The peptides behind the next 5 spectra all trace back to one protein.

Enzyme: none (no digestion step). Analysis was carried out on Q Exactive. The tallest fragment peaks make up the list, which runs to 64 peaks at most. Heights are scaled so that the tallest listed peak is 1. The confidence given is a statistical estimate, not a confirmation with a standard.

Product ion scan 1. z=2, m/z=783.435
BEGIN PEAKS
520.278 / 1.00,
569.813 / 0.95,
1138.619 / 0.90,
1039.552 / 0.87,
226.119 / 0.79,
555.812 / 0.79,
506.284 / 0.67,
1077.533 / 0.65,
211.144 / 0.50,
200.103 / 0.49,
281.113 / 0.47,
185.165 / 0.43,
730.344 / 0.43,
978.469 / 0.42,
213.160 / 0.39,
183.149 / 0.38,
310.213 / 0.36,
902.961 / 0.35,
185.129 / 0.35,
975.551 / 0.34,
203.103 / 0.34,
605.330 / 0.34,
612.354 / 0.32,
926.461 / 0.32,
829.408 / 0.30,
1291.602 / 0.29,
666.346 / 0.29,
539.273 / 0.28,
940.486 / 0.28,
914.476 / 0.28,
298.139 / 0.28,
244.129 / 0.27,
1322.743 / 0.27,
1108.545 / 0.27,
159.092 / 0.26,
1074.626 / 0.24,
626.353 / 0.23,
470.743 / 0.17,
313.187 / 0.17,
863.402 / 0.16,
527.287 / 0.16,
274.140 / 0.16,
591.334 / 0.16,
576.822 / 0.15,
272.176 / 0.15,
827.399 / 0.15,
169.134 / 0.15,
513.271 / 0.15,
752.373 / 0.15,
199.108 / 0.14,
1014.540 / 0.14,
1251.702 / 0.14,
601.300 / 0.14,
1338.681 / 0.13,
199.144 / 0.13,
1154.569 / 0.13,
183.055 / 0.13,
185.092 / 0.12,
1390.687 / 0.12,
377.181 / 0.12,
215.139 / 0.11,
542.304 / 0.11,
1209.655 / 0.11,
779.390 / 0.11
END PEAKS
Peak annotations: 244.13 [y2 +QP]; 211.14 [b2 +LP]; 601.30 [b5 +DM[Oxidation]K]; 730.34 [b6 +E]; 827.40 [b7 +P]; 940.49 [b8 +L]; 470.74 [b8^2]; 1039.55 [b9 +V]; 520.28 [b9^2]; 1138.62 [b10 +V]; 569.81 [b10^2]; 1251.70 [b11 +I]; 626.35 [b11^2]; 1322.74 [b12 +A]; 226.12 [y2-H2O]; 298.14 [y3-NH3]; 1338.68 [y12-NH3]; 666.35 [b6-CH4SO]; 975.55 [b9-CH4SO]; 1074.63 [b10-CH4SO]; 183.15 [a2]; 310.21 [PLV internal]; 313.19 [IAQ internal]
Top hit: LPDM[Oxidation]KEPLVVIAQP [very strong]

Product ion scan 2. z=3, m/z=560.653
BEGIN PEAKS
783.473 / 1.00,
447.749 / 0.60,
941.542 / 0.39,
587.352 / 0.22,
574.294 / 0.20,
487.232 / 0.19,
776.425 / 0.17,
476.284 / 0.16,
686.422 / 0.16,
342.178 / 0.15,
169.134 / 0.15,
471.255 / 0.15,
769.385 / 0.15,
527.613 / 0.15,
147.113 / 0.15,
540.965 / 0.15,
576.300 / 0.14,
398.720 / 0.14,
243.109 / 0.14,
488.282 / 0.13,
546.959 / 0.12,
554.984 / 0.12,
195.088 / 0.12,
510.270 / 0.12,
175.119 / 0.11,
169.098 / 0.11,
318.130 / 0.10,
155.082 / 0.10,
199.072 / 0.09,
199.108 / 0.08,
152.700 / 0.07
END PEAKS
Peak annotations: 147.11 [y1 +K]; 488.28 [y4 +NQV]; 587.35 [y5 +V]; 686.42 [y6 +V]; 783.47 [y7 +P]; 941.54 [y9 +GT]; 776.43 [y15^2]; 398.72 [b8^2]; 471.26 [y4-NH3]; 554.98 [prec-NH3^3]; 195.09 [HG internal]; 199.11 [TP internal]; 243.11 [NQ internal]; 342.18 [VNQ internal]
Top hit: KTGTITHGTPVVNQVK [very strong]

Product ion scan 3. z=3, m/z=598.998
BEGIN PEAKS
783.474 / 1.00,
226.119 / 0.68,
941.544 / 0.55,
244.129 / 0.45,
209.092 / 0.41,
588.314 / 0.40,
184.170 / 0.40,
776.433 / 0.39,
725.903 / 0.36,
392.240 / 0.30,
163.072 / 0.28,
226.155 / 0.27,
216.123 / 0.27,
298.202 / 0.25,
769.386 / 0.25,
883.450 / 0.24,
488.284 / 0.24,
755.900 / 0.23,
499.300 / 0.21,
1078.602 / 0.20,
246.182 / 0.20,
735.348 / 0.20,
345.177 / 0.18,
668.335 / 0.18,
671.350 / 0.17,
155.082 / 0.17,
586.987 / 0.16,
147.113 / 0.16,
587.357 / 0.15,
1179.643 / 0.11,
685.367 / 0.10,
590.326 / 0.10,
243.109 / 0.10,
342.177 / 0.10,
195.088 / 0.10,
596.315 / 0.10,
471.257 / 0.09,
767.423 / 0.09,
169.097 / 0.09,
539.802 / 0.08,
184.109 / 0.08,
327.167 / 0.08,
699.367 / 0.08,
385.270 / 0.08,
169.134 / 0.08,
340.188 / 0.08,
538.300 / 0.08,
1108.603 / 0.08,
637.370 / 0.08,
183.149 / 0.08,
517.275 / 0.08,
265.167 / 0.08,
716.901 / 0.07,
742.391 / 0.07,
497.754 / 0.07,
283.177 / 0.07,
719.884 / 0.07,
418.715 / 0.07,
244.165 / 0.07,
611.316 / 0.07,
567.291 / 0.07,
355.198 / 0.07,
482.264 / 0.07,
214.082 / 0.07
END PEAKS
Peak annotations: 147.11 [y1 +K]; 246.18 [y2 +V]; 488.28 [y4 +NQ]; 587.36 [y5 +V]; 783.47 [y7 +PV]; 392.24 [y7^2]; 941.54 [y9 +GT]; 1078.60 [y10 +H]; 539.80 [y10^2]; 1179.64 [y11 +T]; 590.33 [y11^2]; 725.90 [y14^2 +GTI]; 776.43 [y15^2 +T]; 244.13 [b2 +DK]; 345.18 [b3 +T]; 471.26 [y4-NH3]; 716.90 [y14-H2O^2]; 767.42 [y15-H2O^2]; 226.12 [b2-H2O]; 327.17 [b3-H2O]; 699.37 [b7-H2O]; 418.72 [b8-H2O^2]; 497.75 [b10-H2O^2]; 195.09 [HG internal]; 243.11 [NQ internal]; 342.18 [VNQ internal]; 355.20 [GTPV internal]; 538.30 [PVVNQ internal]; 637.37 [PVVNQV internal]
Top hit: DKTGTITHGTPVVNQVK [very strong]

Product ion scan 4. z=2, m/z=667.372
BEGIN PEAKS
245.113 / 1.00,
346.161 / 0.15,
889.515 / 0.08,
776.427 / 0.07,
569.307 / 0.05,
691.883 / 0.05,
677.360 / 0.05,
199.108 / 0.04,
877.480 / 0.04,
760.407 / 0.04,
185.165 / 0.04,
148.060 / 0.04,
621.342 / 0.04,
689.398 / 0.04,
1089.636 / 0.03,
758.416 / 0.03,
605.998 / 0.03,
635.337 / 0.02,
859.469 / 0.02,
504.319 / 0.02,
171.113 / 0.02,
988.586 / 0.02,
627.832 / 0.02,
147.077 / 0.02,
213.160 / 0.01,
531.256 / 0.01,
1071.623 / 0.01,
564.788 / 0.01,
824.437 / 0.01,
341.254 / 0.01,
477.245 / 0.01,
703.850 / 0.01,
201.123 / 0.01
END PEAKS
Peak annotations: 148.06 [y1 +E]; 245.11 [y2 +P]; 346.16 [y3 +T]; 213.16 [b2 +IV]; 341.25 [b3 +K]; 504.32 [b4 +Y]; 689.40 [b6 +NA]; 776.43 [b7 +S]; 889.52 [b8 +L]; 988.59 [b9 +V]; 1089.64 [b10 +T]; 758.42 [b7-H2O]; 1071.62 [b10-H2O]; 185.17 [a2]; 171.11 [TP-CO internal]; 199.11 [TP internal]; 201.12 [SL internal]; 477.25 [KYNA internal]
Top hit: IVKYNASLVTPE [very strong]

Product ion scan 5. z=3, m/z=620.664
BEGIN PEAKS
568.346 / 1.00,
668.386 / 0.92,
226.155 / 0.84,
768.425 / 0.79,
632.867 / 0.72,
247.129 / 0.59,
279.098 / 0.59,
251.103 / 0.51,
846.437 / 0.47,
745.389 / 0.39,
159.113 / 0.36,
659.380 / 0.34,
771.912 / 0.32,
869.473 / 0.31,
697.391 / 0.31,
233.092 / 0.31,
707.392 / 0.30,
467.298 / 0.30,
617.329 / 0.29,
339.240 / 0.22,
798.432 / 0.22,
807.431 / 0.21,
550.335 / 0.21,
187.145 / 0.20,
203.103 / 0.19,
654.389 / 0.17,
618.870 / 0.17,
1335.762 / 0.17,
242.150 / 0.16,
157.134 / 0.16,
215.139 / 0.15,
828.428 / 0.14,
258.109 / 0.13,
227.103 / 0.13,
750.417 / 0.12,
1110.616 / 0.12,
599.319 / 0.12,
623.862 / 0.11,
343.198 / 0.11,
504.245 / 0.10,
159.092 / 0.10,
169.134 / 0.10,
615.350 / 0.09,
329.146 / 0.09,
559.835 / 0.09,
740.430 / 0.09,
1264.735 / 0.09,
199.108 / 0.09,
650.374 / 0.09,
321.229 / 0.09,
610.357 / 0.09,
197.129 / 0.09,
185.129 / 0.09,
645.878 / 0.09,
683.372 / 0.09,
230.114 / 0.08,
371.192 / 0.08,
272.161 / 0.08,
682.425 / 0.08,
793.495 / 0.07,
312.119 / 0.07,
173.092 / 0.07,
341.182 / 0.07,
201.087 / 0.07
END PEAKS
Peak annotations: 247.13 [y2 +ID]; 279.10 [b2 +YD]; 504.25 [b4 +PK]; 617.33 [b5 +L]; 745.39 [b6 +Q]; 846.44 [b7 +T]; 707.39 [b12^2]; 771.91 [b13^2 +E]; 807.43 [b14^2 +A]; 599.32 [b5-H2O]; 828.43 [b7-H2O]; 798.43 [b14-H2O^2]; 251.10 [a2]; 329.15 [QEA internal]; 339.24 [PKL internal]; 341.18 [DPK internal]; 343.20 [LQT internal]; 371.19 [LQE internal]; 467.30 [PKLQ internal]; 568.35 [PKLQT internal]; 697.39 [PKTLQE internal]
Top hit: YDPKLQTPKTLQEAID [very strong]

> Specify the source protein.
Copper-transporting ATPase 1 (Atp7a, Q64430, Mus musculus).

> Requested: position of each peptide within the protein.
YDPKLQTPKTLQEAID (52-67), IVKYNASLVTPE (318-329), LPDMKEPLVVIAQP (444-457), DKTGTITHGTPVVNQVK (1035-1051), KTGTITHGTPVVNQVK (1036-1051).

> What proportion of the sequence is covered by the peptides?
4% coverage, from 59 of 1491 residues.